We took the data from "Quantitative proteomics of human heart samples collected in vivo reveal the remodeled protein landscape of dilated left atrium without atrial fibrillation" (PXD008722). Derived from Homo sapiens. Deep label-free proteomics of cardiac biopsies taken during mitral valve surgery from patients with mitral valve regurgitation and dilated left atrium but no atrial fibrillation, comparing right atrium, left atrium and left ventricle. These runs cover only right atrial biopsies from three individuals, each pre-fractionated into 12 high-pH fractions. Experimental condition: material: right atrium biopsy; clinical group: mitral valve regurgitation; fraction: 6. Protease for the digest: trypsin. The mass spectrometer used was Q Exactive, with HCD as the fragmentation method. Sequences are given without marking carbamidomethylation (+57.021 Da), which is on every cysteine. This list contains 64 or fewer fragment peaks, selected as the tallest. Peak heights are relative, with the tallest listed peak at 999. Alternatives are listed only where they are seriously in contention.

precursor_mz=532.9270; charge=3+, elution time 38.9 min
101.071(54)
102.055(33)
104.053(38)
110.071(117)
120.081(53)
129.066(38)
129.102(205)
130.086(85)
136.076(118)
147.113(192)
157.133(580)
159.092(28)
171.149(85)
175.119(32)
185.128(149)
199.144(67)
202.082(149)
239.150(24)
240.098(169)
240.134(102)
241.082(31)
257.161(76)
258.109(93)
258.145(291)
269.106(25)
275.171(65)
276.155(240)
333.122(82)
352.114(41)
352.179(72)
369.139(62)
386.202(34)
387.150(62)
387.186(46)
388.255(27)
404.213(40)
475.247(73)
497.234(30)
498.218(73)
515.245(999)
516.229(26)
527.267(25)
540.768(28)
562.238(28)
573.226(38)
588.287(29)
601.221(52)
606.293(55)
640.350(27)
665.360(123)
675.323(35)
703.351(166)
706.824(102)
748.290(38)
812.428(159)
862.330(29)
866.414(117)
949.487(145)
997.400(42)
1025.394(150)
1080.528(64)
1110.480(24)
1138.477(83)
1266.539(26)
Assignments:
101.071 → imm Q
104.053 → imm M
110.071 → imm H
120.081 → imm F
129.102 → y1-H2O
130.086 → y1-NH3
136.076 → imm Y
147.113 → y1
157.133 → a2
185.128 → b2
257.161 → y2-H2O
258.145 → y2-NH3
275.171 → y2
333.122 → SNM internal
386.202 → b4
388.255 → y3
475.247 → y8^2+
540.768 → y9^2+
606.293 → y10^2+
665.360 → y6
706.824 → y12^2+
812.428 → y7
949.487 → y8
1080.528 → y9
First choice: ALSNMMHFGGYIQK (99%)
Formula: C71H109N19O19S2
Calculated monoisotopic mass: 1595.7589 Da
Mass error: +0.2 ppm
Share of listed intensity explained: 46%
Bonds covered: 9 of 13
Source protein: Troponin T, cardiac muscle (TNNT2, P45379)
Position in protein: 187-200
Order not fixed by the main ion series: A1-L2, S3-N4, G9-Y11